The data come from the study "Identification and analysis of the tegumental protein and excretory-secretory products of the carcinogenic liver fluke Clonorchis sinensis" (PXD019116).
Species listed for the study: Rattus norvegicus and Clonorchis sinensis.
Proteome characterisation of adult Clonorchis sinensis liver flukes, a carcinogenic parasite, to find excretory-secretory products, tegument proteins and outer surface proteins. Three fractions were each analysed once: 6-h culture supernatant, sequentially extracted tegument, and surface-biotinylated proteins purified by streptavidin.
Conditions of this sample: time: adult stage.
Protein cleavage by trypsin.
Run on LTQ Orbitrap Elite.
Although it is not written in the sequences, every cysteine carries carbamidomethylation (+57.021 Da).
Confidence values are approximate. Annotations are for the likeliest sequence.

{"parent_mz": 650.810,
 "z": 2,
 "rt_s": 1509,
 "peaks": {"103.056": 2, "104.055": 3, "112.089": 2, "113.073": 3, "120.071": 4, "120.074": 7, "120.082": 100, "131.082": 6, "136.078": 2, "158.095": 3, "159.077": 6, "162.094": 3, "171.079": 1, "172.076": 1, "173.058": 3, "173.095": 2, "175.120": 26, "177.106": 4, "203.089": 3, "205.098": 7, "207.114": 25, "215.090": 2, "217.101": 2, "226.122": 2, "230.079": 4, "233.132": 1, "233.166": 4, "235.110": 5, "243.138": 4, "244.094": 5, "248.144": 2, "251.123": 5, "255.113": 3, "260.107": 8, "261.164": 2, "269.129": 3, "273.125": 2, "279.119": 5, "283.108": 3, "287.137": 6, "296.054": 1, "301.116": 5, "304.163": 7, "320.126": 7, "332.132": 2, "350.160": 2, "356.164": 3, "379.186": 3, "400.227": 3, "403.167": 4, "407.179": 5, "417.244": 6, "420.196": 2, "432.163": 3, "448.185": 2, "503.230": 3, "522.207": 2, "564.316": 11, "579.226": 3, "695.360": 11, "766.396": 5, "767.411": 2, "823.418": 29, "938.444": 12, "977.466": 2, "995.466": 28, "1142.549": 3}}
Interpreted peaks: y1 +R = 175.12 | y2 +E = 304.16 | y3 +I = 417.24 | y4 +F = 564.32 | y5 +M = 695.36 | y6 +A = 766.40 | y7 +G = 823.42 | y8 +D = 938.44 | y9 +G = 995.47 | b2 +AS = 159.08 | y1-NH3 = 158.10 | y2-NH3 = 287.14 | y3-NH3 = 400.23 | y9-H2O = 977.47 | a2 = 131.08 | int(GD) = 173.06 | int(FG) = 205.10 | int(SF-CO) = 207.11 | int(GDG) = 230.08 | int(SF) = 235.11 | int(IE) = 243.14 | int(DGA) = 244.09 | int(MF-CO) = 251.12 | int(GAM) = 260.11 | int(MF) = 279.12 | int(GDGA) = 301.12 | int(FGD) = 320.13 | int(GAMF) = 407.18 | imm M = 104.06 | imm R-NH3 = 112.09 | imm F = 120.08
Suggested sequence: ASFGDGAMFIER 0.99
Molecular formula: C57H85N15O18S